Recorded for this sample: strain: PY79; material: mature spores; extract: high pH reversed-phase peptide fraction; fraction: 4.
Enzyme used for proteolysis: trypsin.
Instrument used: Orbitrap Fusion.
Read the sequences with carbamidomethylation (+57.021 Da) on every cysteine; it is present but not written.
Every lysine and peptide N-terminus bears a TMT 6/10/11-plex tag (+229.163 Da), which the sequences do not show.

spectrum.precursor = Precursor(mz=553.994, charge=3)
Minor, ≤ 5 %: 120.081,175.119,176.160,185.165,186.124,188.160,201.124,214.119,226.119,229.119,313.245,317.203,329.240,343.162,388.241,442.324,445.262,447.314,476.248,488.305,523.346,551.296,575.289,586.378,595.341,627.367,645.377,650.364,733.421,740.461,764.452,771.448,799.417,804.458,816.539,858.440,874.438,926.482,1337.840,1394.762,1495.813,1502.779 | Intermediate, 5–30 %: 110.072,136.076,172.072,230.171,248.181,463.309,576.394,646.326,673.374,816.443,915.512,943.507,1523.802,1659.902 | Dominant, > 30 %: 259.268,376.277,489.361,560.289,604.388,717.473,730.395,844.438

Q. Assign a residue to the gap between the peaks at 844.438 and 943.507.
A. The peaks are 99.069 apart, matching valine (V) with residue mass 99.068.

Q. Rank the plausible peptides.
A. {"SAGDIGNVIDLK": "firm"}

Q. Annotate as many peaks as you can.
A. 844.44 b7, 560.29 b4, 604.39 y3, 489.36 y2, 730.40 b6, 376.28 y1, 717.47 y4, 230.17 whole tag, 673.37 b5, 943.51 b8, 816.44 a7, 915.51 a8, 172.07 internal-GN, 445.26 b3, 201.12 internal-DI-CO, 645.38 a5, 388.24 b2, 317.20 b1, 586.38 y3-H2O, 186.12 internal-NV-CO, 214.12 internal-NV, 229.12 internal-DI, 816.54 y5, 926.48 b8-NH3, 343.16 internal-GDIG